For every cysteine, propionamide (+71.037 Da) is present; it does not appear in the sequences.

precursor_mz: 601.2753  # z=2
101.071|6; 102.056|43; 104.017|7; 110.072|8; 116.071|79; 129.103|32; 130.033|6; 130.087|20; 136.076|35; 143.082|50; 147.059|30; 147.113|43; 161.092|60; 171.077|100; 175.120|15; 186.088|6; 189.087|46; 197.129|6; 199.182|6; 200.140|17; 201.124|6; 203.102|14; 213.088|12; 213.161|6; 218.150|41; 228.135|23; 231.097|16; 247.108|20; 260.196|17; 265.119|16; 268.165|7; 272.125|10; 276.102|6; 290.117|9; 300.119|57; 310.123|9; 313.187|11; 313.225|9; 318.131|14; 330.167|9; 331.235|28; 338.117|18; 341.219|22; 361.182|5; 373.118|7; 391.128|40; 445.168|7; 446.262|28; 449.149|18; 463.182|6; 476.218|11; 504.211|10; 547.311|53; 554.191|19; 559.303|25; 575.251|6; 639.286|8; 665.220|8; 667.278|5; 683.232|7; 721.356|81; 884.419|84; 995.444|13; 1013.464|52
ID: STEYCTDIAK
Estimated confidence: firm
PTMs: only the fixed ones | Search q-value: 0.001
Peaks accounted for:
y1 +K: 147.113
y2 +A: 218.150
y3 +I: 331.235
y4 +D: 446.262
y5 +T: 547.311
y6 +C: 721.356
y6^2+: 361.182
y7 +Y: 884.419
y8 +E: 1013.464
b2 +ST: 189.087
b3 +E: 318.131
y1-H2O: 129.103
y1-NH3: 130.087
y2-H2O: 200.140
y2-NH3: 201.124
y3-H2O: 313.225
y8-H2O: 995.444
b2-H2O: 171.077
b3-H2O: 300.119
b4-H2O: 463.182
a2: 161.092
TE-CO internal: 203.102
TE-H2O internal: 213.088
TE internal: 231.097
CT internal: 276.102
YC-CO internal: 310.123
TDI internal: 330.167
YC internal: 338.117
CTD-H2O internal: 373.118
CTD internal: 391.128
CTDI internal: 504.211
YCTD internal: 554.191
E immonium: 102.056
Y immonium: 136.076

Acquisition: Digestion of the proteins employed trypsin. The data come from Q Exactive.